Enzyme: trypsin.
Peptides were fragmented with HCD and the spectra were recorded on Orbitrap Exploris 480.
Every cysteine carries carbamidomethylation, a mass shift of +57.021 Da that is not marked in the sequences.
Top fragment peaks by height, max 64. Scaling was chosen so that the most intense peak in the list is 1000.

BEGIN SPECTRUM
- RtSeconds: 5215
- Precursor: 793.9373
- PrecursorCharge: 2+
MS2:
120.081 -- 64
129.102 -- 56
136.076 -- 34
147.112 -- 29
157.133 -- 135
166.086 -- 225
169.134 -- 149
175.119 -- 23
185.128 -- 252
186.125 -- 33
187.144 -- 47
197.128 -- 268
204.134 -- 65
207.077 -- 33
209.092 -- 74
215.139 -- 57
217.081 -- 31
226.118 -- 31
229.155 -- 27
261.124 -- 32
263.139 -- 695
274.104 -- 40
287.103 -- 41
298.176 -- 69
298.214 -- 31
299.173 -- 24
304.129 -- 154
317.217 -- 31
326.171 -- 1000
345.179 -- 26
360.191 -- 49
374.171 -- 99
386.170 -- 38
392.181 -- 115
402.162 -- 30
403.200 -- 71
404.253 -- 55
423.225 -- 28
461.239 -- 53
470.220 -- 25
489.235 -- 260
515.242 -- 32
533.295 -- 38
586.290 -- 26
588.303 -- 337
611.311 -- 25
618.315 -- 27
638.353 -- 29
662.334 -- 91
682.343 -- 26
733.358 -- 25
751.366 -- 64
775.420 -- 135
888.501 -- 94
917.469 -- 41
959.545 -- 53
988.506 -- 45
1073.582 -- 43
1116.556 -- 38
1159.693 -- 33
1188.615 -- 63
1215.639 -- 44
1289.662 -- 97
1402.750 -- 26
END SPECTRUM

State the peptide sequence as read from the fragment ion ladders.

The precursor's neutral mass is 1585.860 Da, given m/z 793.9373 and charge 2+.

y ladder as read from the C-terminus, with water plus a proton (19.018) as the base:
y1 147.112: +128.094 = K
y2 204.134: +57.022 = G
y3 317.217: +113.083 = L/I
y4 404.253: +87.036 = S
y5 533.295: +129.042 = E
y6 662.334: +129.039 = E
y7 775.420: +113.086 = L/I
y8 888.501: +113.081 = L/I
y9 959.545: +71.044 = A
y10 1073.582: +114.037 = N
y11 1188.615: +115.033 = D
y12 1289.662: +101.047 = T
y13 1402.750: +113.088 = L/I
Last y -> MH+ (whole peptide): 184.12 = a gap that fits A + L/I (order open)

b ions, from the N-terminus, starting at a proton (1.007):
b2 185.128: +184.121 = a gap that fits A + L/I (order open)
b3 298.214: +113.086 = L/I

Partial sequence: [184.121 Da]LTDNALLEESLGK. I and L are not distinguished.

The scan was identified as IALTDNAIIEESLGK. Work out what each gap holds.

184.121 Da is IA, whose residues add up to 184.121.
Whole peptide: calculated 1585.856 Da, measured 1585.860.

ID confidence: 0.99
Peaks accounted for: 129.102 -> y1-H2O; 147.112 -> y1; 157.133 -> a2; 185.128 -> b2; 186.125 -> y2-H2O; 204.134 -> y2; 298.214 -> b3; 299.173 -> int(NAI); 317.217 -> y3; 402.162 -> int(TDNA); 404.253 -> y4; 533.295 -> y5; 586.290 -> y11-NH3++; 611.311 -> b6-NH3; 662.334 -> y6; 682.343 -> b7-NH3; 775.420 -> y7; 888.501 -> y8; 959.545 -> y9; 1073.582 -> y10; 1188.615 -> y11; 1289.662 -> y12; 1402.750 -> y13